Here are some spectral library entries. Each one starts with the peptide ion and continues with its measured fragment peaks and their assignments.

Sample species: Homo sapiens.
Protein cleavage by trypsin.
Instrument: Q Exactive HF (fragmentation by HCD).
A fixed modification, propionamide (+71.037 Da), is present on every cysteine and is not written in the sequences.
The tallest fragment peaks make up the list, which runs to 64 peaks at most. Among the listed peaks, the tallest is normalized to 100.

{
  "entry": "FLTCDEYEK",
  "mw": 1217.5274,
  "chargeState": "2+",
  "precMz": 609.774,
  "ms2": {"86.10": [100, "immonium L/I"],"101.07": 34,"102.06": [11, "immonium E"],"110.07": 29,"115.09": 16,"120.08": [77, "immonium F"],"127.09": 12,"129.10": [92, "y1-H2O"],"130.09": [14, "y1-NH3"],"136.08": [46, "immonium Y"],"147.11": [32, "y1"],"155.08": 12,"166.06": 11,"171.15": 29,"175.12": 26,"199.15": 17,"201.12": 20,"215.14": 13,"220.11": 12,"225.10": 10,"226.12": 13,"233.16": [58, "a2"],"247.11": 35,"255.15": 15,"258.11": 12,"261.16": [17, "b2"],"272.17": 15,"294.16": 15,"303.40": 17,"355.07": 34,"381.18": 19,"419.26": 9,"439.22": [10, "y3"],"511.26": 10,"516.28": 22,"522.30": 12,"568.26": [11, "y4"],"574.30": 9,"582.29": 10,"600.33": 20,"600.83": 23,"601.31": 18,"605.33": 14,"718.41": 11,"805.44": 21,"806.44": 34,"836.50": 26,"837.50": 34,"847.42": 11,"848.42": 24,"857.34": [11, "y6"],"889.46": 17,"923.54": 19,"924.53": 31,"933.49": 10,"934.51": 17,"958.38": [57, "y7"],"971.48": 19,"1019.49": 20,"1031.57": 10,"1032.57": 12,"1087.57": 10,"1088.58": 36,"1089.57": 57}
}
Assignment confidence: near certain, 98%

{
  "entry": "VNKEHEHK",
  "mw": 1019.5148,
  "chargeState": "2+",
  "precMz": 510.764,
  "ms2": {"72.08": [92, "immonium V"],"84.08": [71, "immonium K-NH3"],"101.11": [11, "immonium K"],"105.20": 6,"110.07": [15, "immonium H"],"129.10": [100, "y1-H2O"],"130.09": [19, "y1-NH3"],"147.11": [49, "y1"],"169.10": 12,"175.12": 9,"197.09": [14, "b2-NH3"],"205.47": 15,"212.06": 8,"214.12": [26, "b2"],"223.65": 6,"226.12": 18,"243.15": [12, "internal-NK"],"266.16": [16, "y2-H2O"],"267.11": [9, "internal-EH"],"284.17": [35, "y2"],"303.40": 9,"342.21": [6, "b3"],"367.15": 10,"382.17": 7,"395.20": [27, "y3-H2O"],"395.70": [8, "y6-NH3++"],"396.95": 8,"398.99": 13,"404.21": [23, "y6++"],"413.22": [10, "y3"],"416.95": 26,"418.18": 29,"419.17": 9,"437.72": [15, "b7++"],"439.09": 7,"446.21": 44,"446.72": 7,"447.22": 16,"452.23": [30, "y7-H2O++"],"452.72": [27, "y7-NH3++"],"461.23": [72, "y7++"],"466.72": 11,"471.26": [11, "b4"],"482.17": 90,"492.26": 8,"493.25": 17,"501.27": 8,"501.76": [30, "parent-H2O++"],"502.25": [35, "parent-NH3++"],"532.26": [10, "y4-H2O"],"550.27": [29, "y4"],"608.31": [8, "b5"],"661.30": [26, "y5-H2O"],"679.32": [45, "y5"],"720.33": [7, "b6-NH3"],"737.36": [18, "b6"],"775.35": 7,"789.40": [6, "y6-H2O"],"807.41": [33, "y6"],"874.41": [23, "b7"],"892.43": 22,"893.42": 11,"921.45": [13, "y7"],"932.43": 11}
}
Assignment confidence: near certain, 99%